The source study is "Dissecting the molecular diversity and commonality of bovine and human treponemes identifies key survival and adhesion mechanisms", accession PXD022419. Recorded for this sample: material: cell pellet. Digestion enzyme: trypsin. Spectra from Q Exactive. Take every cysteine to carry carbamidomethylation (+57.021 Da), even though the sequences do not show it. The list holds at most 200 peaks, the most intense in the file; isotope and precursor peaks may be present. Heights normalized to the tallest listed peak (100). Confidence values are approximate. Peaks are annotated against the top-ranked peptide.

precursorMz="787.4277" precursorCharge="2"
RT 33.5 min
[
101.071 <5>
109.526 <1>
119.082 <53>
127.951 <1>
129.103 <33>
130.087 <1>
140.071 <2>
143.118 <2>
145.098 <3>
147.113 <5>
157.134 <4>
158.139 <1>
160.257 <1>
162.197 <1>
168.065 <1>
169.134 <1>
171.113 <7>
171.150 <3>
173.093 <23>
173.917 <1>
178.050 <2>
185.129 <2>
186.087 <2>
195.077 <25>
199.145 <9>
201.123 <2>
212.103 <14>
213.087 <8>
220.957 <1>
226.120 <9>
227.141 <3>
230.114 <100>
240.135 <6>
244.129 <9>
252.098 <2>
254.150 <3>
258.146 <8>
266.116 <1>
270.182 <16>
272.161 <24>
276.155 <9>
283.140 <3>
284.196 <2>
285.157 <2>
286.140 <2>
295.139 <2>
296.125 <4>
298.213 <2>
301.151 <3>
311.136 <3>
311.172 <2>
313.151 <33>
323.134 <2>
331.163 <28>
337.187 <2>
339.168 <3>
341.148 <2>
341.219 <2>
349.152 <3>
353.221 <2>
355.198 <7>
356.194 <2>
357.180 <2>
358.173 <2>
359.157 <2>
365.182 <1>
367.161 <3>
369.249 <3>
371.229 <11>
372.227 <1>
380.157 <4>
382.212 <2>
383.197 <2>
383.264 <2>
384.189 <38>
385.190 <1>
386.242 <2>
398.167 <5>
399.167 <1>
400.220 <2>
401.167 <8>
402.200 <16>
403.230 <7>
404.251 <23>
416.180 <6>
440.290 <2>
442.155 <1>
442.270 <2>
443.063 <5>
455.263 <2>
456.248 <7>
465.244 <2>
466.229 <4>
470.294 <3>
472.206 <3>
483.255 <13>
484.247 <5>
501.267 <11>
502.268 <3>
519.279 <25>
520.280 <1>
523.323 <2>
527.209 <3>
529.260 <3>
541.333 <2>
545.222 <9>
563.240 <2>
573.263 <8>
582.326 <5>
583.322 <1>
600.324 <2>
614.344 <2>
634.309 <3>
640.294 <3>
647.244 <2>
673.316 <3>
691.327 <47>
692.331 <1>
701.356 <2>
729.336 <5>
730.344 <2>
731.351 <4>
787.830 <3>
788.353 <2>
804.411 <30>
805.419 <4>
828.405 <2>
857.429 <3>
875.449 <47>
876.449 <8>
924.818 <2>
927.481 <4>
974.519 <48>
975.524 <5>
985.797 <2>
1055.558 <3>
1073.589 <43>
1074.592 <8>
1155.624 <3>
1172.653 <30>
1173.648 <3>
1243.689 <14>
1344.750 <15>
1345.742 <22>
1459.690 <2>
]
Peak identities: y1+ at 147.113, y2+ at 276.155, y3+ at 404.251, y4+ at 519.279, y5+ at 634.309, y6+ at 691.327, y7+ at 804.411, y8+ at 875.449, y9+ at 974.519, y10+ at 1073.589, y11+ at 1172.653, y12+ at 1243.689, y13+ at 1344.750, b2+ at 230.114, b3+ at 331.163, b4+ at 402.200, b5+ at 501.267, y1-H2O+ at 129.103, y1-NH3+ at 130.087, y2-H2O+ at 258.146, y3-H2O+ at 386.242, y6-H2O+ at 673.316, y8-H2O+ at 857.429, y11-NH3+ at 1155.624, b2-H2O+ at 212.103, b2-NH3+ at 213.087, b3-H2O+ at 313.151, b4-H2O+ at 384.189, b5-H2O+ at 483.255, b6-H2O+ at 582.326, AV-CO internal at 143.118, TA-CO internal at 145.098, AI-CO internal at 157.134, AV internal at 171.113, VV-CO internal at 171.150, TA internal at 173.093, AI internal at 185.129, VV internal at 199.145, DK internal at 244.129, TAV-H2O internal at 254.150, AVV internal at 270.182, TAV internal at 272.161, QTA-H2O internal at 283.140, VAI internal at 284.196, IGD internal at 286.140, VVV internal at 298.213, QTA internal at 301.151, VAIG internal at 341.219, AIGD internal at 357.180, DDK internal at 359.157, AVVV internal at 369.249, TAVV internal at 371.229, VVAI internal at 383.264, QTAV internal at 400.220, IGDD internal at 401.167, GDDK internal at 416.180, imm(Q) at 101.071, AI-CO internal M+1 at 158.139, b4-H2O+ M+1 at 385.190, b5+ M+1 at 502.268, y4+ M+1 at 520.280, y6+ M+1 at 692.331, y7+ M+1 at 805.419, y8+ M+1 at 876.449, y9+ M+1 at 975.524, y10+ M+1 at 1074.592, y11+ M+1 at 1173.648, y13+ M+1 at 1345.742
Peptide call: TQTAVVVAIGDDKEK
Match confidence: 0.99
Mods: none | Error: +3.1 ppm | Intensity explained: 75% | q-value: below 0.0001 | Residues whose order the peaks leave open: T1-Q2